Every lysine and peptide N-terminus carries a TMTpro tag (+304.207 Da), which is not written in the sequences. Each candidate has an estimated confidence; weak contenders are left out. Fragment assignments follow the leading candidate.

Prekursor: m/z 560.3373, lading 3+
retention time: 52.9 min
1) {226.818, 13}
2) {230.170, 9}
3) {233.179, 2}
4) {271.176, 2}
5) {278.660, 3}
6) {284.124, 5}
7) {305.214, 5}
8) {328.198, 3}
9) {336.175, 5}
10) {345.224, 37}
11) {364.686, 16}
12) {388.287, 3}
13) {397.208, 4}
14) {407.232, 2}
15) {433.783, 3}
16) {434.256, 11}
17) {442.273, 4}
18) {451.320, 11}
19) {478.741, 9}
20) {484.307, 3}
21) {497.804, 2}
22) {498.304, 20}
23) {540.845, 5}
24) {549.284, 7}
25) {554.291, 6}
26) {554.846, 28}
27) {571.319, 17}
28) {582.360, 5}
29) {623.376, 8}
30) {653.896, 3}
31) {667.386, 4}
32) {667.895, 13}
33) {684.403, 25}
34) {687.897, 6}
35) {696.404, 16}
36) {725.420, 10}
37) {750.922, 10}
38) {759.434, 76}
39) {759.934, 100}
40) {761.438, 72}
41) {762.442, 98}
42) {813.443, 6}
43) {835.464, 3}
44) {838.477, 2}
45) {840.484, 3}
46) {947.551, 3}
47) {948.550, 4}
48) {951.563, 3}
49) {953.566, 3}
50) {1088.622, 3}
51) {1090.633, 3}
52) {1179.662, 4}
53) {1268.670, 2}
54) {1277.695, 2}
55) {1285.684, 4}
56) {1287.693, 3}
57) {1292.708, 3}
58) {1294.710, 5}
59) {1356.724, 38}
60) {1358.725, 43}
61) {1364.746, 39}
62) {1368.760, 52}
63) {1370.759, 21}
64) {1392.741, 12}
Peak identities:
345.22  y3 +GLR
571.32  y5 +PE
684.40  y6 +L
813.44  y7 +E
623.38  y8++ +K
434.26  b1 +E
433.78  b2++ +K
498.30  b3++ +E
554.85  b4++ +L
667.90  b6++ +PE
696.40  b7++ +G
271.18  y2-NH3
328.20  y3-NH3
554.29  y5-NH3
687.90  b7-NH3++
284.12  int(PEG)
397.21  int(LPEG)
305.21  whole tag
Putative peptide: EKELPEGLR (very strong, 99%)
Modified residues: only the fixed ones
Elemental formula: C62[13C]14H129N15[15N]4O22
Theoretical neutral mass: 1677.9911 Da
Mass error: -0.6 ppm
Explained intensity: 23%
Bonds covered: 6 of 8
Source protein: Type II secretion system protein GspH (Bd1590, Q6MMN6)
Protein positions: 118-126
Measured neutral mass: 1677.990 Da
Order not shown by the fragments: P5-E6, L8-R9

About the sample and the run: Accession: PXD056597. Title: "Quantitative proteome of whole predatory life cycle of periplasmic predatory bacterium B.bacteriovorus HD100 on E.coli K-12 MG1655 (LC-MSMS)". The biological source of the sample is Bdellovibrio bacteriovorus HD100. Recorded for this sample: strain: HD100 and K-12 MG1655; material: cell pellet; genotype: wild type; medium: Ca/HEPES buffer. Protease for the digest: trypsin. Data were collected on Orbitrap Fusion Lumos.